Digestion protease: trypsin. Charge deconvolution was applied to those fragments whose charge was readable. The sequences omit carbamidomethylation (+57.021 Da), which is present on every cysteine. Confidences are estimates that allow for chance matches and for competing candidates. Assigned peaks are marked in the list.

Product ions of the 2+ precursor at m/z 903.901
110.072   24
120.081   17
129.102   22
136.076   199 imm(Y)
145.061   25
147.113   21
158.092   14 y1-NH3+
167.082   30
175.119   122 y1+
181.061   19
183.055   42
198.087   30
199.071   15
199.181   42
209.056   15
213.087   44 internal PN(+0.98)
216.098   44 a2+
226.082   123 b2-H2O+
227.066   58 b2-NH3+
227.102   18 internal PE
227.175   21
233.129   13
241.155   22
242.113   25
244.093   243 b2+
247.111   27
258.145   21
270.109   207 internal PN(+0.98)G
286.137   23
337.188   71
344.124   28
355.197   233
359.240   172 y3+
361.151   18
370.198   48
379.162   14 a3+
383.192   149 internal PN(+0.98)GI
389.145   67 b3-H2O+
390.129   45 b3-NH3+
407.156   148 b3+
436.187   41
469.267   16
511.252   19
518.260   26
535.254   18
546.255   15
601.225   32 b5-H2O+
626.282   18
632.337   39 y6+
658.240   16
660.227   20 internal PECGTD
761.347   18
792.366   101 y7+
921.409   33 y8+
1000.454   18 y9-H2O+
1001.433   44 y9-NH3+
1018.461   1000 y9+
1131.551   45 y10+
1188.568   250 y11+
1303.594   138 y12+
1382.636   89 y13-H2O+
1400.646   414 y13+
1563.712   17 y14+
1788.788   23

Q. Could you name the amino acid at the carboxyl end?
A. Arginine, symbol R.

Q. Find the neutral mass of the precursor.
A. 1805.787 Da. Working: subtract the proton mass 1.00728 from the m/z, then multiply by 2.

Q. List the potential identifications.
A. QDYPN(+0.98)GIPECGTDALR
How sure: high
Alternatives: none close

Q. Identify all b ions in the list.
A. b2 and b3.

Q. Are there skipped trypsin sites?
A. Count: 0.

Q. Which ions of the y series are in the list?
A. y1, y3, y6, y7, y8, y9, y10, y11, y12, y13 and y14.